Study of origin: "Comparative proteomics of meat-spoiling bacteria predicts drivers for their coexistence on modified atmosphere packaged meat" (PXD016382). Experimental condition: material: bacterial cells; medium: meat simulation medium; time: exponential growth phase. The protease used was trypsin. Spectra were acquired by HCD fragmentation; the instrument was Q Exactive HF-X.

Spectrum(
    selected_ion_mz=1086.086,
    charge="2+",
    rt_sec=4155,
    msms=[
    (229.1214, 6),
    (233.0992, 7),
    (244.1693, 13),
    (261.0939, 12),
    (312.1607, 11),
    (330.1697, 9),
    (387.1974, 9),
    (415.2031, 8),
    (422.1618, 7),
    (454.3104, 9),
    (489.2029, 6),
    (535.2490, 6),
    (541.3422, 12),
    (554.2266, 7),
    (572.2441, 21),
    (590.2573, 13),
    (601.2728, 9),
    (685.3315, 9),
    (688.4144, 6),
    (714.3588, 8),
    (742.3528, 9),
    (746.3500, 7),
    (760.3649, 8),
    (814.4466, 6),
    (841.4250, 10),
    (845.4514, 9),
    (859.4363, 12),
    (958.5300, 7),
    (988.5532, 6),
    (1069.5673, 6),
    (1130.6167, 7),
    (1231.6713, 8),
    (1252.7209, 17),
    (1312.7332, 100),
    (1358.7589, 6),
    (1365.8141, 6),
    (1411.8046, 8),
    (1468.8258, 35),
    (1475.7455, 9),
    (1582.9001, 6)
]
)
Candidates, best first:
* EMLDTIGVPDVEALFSPIPK 0.99
Chemical formula: C99H159N21O31S
Calculated monoisotopic mass: 2170.1232 Da
Share of listed intensity explained: 66%
Bond coverage: 9 of 19
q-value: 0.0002
Organism: Brochothrix thermosphacta
Peak annotations: 229.1214 -> LD internal; 233.0992 -> a2+; 244.1693 -> y2+; 261.0939 -> b2+; 312.1607 -> VPD internal; 330.1697 -> LDT internal; 454.3104 -> y4+; 541.3422 -> y5+; 572.2441 -> b5-H2O+; 590.2573 -> b5+; 685.3315 -> b6-H2O+; 688.4144 -> y6+; 742.3528 -> b7-H2O+; 760.3649 -> b7+; 841.4250 -> b8-H2O+; 859.4363 -> b8+; 1312.7332 -> y12+; 1411.8046 -> y13+; 1468.8258 -> y14+